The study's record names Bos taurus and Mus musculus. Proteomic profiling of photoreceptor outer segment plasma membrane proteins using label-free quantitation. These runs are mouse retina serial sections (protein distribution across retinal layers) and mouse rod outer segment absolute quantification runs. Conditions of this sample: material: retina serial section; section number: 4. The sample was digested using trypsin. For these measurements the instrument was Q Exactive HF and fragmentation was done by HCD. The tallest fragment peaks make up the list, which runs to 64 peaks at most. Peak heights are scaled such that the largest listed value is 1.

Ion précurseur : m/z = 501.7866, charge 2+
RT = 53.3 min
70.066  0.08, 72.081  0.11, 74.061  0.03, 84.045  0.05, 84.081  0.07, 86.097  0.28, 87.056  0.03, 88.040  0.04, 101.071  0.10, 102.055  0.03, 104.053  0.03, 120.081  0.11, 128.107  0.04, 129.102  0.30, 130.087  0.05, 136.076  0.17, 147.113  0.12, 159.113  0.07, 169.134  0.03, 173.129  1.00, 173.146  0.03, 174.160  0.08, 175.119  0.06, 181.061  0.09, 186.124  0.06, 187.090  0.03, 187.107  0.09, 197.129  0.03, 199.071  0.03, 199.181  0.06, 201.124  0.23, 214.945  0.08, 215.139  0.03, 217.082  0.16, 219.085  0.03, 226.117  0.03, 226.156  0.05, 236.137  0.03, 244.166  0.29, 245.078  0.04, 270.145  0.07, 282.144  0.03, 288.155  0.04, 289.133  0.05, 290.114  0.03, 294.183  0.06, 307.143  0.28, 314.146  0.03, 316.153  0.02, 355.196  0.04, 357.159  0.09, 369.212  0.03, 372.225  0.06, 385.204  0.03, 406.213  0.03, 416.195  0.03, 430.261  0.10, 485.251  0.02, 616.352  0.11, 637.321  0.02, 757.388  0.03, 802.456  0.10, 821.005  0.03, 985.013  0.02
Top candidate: TVSVLPVC(cam)K
Estimated probability: 99%
PTMs: carbamidomethylation on C8
Monoisotopic mass: 1001.5580 Da
Share of listed intensity explained: 59%
Protein: NHL repeat-containing protein 2 (Nhlrc2, Q8BZW8)
Observed mass: 1001.559 Da
Order taken from the database: T1-V2, L5-P6
Assignments: 173.129 -> a2, 129.102 -> y1-H2O, 86.097 -> imm. L/I, 307.143 -> y2, 201.124 -> b2, 147.113 -> y1, 616.352 -> y5, 72.081 -> imm. V, 802.456 -> y7, 187.107 -> internal VS, 357.159 -> internal PVC(cam), 70.066 -> imm. P, 84.081 -> imm. K-NH3, 159.113 -> internal VS-CO, 270.145 -> b3-H2O, 289.133 -> y2-H2O, 130.087 -> y1-NH3, 288.155 -> b3, 369.212 -> b4-H2O, 169.134 -> internal PV-CO, 197.129 -> internal PV, 290.114 -> y2-NH3, 74.061 -> a1, 406.213 -> y3, 485.251 -> y4-H2O